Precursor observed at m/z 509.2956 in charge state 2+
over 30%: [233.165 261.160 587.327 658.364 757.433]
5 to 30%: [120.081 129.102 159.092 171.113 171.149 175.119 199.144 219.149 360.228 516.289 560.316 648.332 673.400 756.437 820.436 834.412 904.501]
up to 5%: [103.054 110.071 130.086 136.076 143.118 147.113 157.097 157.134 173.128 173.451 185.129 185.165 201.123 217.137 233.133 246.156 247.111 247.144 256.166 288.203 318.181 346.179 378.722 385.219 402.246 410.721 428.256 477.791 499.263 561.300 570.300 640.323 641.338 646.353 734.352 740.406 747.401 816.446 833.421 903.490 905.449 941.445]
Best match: LFVAANNIR 99%
Modified residues: none
Calculated monoisotopic mass: 1016.5767 Da
Mass error: -0.1 ppm
Protein: UDP-N-acetylglucosamine 4,6-dehydratase (pseB, A0AA86ARF8)
Species: Sulfurospirillum multivorans
Measured neutral mass: 1016.577 Da
Annotation: 757.43 [y7] | 658.36 [y6] | 233.17 [a2] | 261.16 [b2] | 587.33 [y5] | 120.08 [Imm-F] | 904.50 [y8] | 516.29 [y4] | 175.12 [y1] | 219.15 [int. FV-CO] | 360.23 [b3] | 171.11 [int. VA] | 143.12 [int. VA-CO] | 247.14 [int. FV] | 740.41 [y7-NH3] | 402.25 [y3] | 641.34 [y6-NH3] | 385.22 [y3-NH3] | 288.20 [y2] | 318.18 [int. FVA] | 499.26 [y4-NH3] | 570.30 [y5-NH3]

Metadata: Organisms in this study: Sulfurospirillum multivorans and Sulfurospirillum cavolei NBRC 109482. Conditions of this sample: material: cells; extract: crude extract, short SDS gel cleanup. Enzymatic digestion was performed using trypsin. Data were collected with HCD fragmentation on Orbitrap Fusion.